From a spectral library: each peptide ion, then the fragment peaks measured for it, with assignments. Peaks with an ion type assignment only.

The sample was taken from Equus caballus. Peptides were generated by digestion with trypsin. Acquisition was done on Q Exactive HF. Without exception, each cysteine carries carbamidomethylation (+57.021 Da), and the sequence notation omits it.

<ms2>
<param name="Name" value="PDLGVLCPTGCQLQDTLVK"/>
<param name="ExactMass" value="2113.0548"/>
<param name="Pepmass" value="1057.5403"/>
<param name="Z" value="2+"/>
<mz_values>213.088 1359.697 454.268 482.262 383.194 326.173 567.353 1519.726 270.182 1632.818 595.345 147.113 460.313 544.221 246.182 464.251 355.198 1161.596 657.306 185.092 385.209 286.141 365.182 130.087 816.483 755.380 1262.649 133.043 703.401 1501.711 229.119 577.337 359.266 274.122 944.549</mz_values>
<intensity_values>100 80 74 66 51 43 37 31 30 27 21 17 16 16 16 15 15 15 14 14 8 8 8 7 7 7 7 7 7 6 6 6 5 5 5</intensity_values>
<annotation>"b2" "y12" "a5" "b5" "b4" "b3" "a6" "y13" "internal LGV" "y14" "b6" "y1" "y4" "internal PTGCQ" "y2" "b5-18" "a4" "y10" "internal PTGCQL" "a2" "internal DLGV" "internal DLG" "b4-18" "y1-17" "y7" "b7" "y11" "imm. C(cam)" "y6" "y13-18" "internal DL" "b6-18" "y3" "internal LC" "y8"</annotation>
</ms2>
Confidence in the match: secure